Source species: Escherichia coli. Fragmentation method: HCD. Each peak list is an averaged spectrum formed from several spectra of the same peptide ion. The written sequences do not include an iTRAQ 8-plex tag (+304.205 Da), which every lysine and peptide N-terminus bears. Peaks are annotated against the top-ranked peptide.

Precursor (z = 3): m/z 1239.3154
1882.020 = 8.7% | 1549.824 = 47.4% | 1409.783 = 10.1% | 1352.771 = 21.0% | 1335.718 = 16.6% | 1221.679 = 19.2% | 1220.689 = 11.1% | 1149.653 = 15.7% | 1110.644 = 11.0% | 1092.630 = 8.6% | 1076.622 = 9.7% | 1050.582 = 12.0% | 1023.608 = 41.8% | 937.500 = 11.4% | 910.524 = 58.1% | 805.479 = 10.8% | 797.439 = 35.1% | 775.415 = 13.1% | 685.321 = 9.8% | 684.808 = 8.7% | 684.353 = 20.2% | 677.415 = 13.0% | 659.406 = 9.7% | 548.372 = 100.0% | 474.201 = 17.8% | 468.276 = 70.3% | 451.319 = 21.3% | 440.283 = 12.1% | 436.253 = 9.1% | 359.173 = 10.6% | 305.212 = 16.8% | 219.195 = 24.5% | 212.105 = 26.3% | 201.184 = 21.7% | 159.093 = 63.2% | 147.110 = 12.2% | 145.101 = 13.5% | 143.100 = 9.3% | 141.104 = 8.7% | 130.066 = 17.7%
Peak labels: 451.319 [y1 +K]; 548.372 [y2 +P]; 677.415 [y3 +E]; 805.479 [y4 +Q]; 1076.622 [y7 +GTL]; 1549.824 [y11]; 775.415 [y11++]; 468.276 [b1 +Y]; 684.353 [b3 +SE]; 797.439 [b4 +L]; 910.524 [b5 +L]; 1023.608 [b6 +L]; 1110.644 [b7 +S]; 1352.771 [b9 +EL]; 1409.783 [b10 +G]; 659.406 [y3-H2O]; 1092.630 [b7-H2O]; 1221.679 [b8-H2O]; 440.283 [a1]; 212.105 [PN internal]; 359.173 [PNF internal]; 474.201 [TADW internal]; 159.093 [W immonium]; 305.212 [intact tag]
Best candidate: YSELLLSELGQGTADWVPNFDGTLQEPK - 99%
PTMs: only the fixed ones
Elemental formula: C154[13C]14H259N39[15N]2O53
Matched intensity: 76%
Cleavages seen: 14 of 27
Protein: DNA topoisomerase 4 subunit A (parC, P0AFI2)
Position in protein: 128-155
Organism: Escherichia coli
Residues whose order the peaks leave open: S2-E3, E8-L9, Q11-V17, P18-D21, G22-L24